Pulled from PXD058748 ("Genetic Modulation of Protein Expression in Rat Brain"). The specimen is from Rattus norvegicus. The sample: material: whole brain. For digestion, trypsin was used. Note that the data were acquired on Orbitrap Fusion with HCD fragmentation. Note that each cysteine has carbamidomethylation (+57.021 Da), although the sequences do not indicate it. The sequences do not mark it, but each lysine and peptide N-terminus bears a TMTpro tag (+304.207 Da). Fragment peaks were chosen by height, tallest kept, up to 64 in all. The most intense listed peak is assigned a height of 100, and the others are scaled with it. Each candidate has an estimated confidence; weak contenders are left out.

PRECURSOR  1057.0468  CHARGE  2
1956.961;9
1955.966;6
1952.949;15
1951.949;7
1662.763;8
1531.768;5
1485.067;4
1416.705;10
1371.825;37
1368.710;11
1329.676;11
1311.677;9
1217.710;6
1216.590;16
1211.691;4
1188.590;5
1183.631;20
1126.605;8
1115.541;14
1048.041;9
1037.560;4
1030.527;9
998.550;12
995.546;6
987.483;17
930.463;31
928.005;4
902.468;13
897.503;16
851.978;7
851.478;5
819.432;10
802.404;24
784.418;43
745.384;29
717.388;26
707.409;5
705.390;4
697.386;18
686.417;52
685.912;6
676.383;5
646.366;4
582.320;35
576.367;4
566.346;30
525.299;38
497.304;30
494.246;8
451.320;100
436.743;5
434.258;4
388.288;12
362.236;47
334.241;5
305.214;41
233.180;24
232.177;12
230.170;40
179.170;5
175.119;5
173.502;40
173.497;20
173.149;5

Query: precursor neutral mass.
2112.079 Da, found by subtracting 1.00728 from the m/z and multiplying the difference by 2.

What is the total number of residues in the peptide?
A total of 15 residues.

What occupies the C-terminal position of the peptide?
K, lysine.

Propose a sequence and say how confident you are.
1) GYGYGQGAGTLSMDK - 0.99

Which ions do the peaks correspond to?
305.214: tag ion; 334.241: a1; 362.236: b1; 451.320: y1; 497.304: a2; 525.299: b2; 566.346: y2; 582.320: b3; 697.386: y3; 717.388: a4; 745.384: b4; 784.418: y4; 802.404: b5; 897.503: y5; 902.468: a6; 930.463: b6; 987.483: b7; 998.550: y6; 1037.560: y7-H2O; 1048.041: precursor-H2O++; 1115.541: b9; 1126.605: y8; 1183.631: y9; 1188.590: a10; 1216.590: b10; 1311.677: y10; 1329.676: b11; 1368.710: y11; 1416.705: b12; 1531.768: y12; 1662.763: b14